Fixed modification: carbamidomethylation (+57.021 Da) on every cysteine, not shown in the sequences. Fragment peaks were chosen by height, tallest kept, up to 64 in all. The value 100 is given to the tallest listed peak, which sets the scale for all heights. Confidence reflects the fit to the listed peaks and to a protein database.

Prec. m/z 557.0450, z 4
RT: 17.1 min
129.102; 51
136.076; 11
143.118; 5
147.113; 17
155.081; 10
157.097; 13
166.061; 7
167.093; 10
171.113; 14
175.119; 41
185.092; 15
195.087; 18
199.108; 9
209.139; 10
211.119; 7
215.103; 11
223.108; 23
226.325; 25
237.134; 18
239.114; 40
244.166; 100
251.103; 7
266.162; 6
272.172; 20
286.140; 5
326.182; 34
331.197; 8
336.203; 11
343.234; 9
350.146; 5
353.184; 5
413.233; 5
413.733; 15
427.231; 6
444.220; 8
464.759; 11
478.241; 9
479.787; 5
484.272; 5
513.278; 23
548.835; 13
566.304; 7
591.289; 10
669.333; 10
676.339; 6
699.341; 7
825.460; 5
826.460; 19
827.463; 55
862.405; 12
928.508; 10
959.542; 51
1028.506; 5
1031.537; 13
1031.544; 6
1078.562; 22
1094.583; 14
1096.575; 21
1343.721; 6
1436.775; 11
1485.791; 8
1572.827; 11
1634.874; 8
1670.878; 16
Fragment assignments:
y1 147.113
y5 566.304
y9 959.542
y13 1436.775
y14^3 513.278
y15 1634.874
b2 239.114
b6 591.289
y1-H2O 129.102
a2 211.119
Candidates, best first: {"THPGPTPTPDHKPPKAPHGQK": "good"}
Mods: none; Chemical formula: C99H153N31O28; Theoretical neutral mass: 2224.1501 Da; Precursor error: +0.3 ppm; Intensity explained: 22%; Cleavages seen: 7 of 20; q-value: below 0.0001; Protein: SRC kinase signaling inhibitor 1 (Srcin1, Q9QXY2); Species: Rattus norvegicus

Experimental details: Taxonomy: Rattus norvegicus. Sample details: strain: Brown Norway; material: visual cortex; treatment: orchiectomy. Proteins were proteolysed with trypsin. The experiment used Orbitrap Exploris 480 as its mass spectrometer.